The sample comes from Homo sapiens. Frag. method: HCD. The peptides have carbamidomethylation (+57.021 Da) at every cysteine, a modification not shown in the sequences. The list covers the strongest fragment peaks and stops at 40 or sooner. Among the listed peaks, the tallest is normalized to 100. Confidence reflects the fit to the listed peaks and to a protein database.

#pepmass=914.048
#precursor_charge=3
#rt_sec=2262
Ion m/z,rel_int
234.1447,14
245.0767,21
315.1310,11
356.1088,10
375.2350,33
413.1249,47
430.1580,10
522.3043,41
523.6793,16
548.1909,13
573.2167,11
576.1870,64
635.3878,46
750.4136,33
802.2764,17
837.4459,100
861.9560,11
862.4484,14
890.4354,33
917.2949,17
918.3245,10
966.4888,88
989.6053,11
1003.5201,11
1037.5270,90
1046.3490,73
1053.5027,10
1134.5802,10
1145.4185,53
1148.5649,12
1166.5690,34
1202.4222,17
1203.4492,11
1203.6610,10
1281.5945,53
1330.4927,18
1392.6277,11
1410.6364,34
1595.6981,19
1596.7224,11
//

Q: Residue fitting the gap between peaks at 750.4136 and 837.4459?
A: That is a gap of 87.0323, so it matches serine (S) (residue mass 87.0320).

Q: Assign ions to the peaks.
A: int. ED = 245.0767 | int. GQE = 315.1310 | y3 = 375.2350 | b3 = 413.1249 | int. GQED = 430.1580 | y4 = 522.3043 | b8^2 = 523.6793 | a4 = 548.1909 | b9^2 = 573.2167 | b4 = 576.1870 | y5 = 635.3878 | y6 = 750.4136 | b6 = 802.2764 | y7 = 837.4459 | y8 = 966.4888 | y9 = 1037.5270 | b8 = 1046.3490 | b9 = 1145.4185 | y10-H2O = 1148.5649 | y10 = 1166.5690 | y11 = 1281.5945 | b11 = 1330.4927 | y12-H2O = 1392.6277 | y12 = 1410.6364

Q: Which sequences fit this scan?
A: DCHYPEDEVGQEDEAESDIFSIR
Probability correct: 0.99

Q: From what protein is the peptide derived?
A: Complement component 1 Q subcomponent-binding protein, mitochondrial (C1QBP, Q07021), residues 185 to 207.